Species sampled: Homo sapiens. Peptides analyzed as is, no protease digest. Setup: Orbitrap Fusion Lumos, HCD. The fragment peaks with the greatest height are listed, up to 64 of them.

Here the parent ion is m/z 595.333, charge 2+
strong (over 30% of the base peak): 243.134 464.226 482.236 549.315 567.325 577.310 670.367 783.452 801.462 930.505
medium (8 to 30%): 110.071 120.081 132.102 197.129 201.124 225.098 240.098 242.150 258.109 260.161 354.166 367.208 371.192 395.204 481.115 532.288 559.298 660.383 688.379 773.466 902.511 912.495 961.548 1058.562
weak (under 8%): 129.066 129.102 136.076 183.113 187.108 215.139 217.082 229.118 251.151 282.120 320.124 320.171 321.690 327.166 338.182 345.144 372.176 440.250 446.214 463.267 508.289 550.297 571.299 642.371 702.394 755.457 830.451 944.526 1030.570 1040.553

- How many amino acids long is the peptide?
  Residue count: 10.

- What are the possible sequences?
  1. EVFRGVLEQL 0.99

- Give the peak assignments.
    132.102 y1
  260.161 y2
  961.548 y8
  229.118 b2
  532.288 b4
  688.379 b6
  801.462 b7
  930.505 b8
  1058.562 b9
  242.150 y2-H2O
  243.134 y2-NH3
  371.192 y3-H2O
  372.176 y3-NH3
  944.526 y8-NH3
  571.299 b5-H2O
  670.367 b6-H2O
  783.452 b7-H2O
  912.495 b8-H2O
  1040.553 b9-H2O
  201.124 a2
  660.383 a6
  773.466 a7
  902.511 a8
  1030.570 a9
  240.098 internal EQ-H2O
  258.109 internal EQ
  120.081 immonium F

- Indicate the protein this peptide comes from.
  Xanthine dehydrogenase/oxidase (XDH, P47989), residues 325 to 334.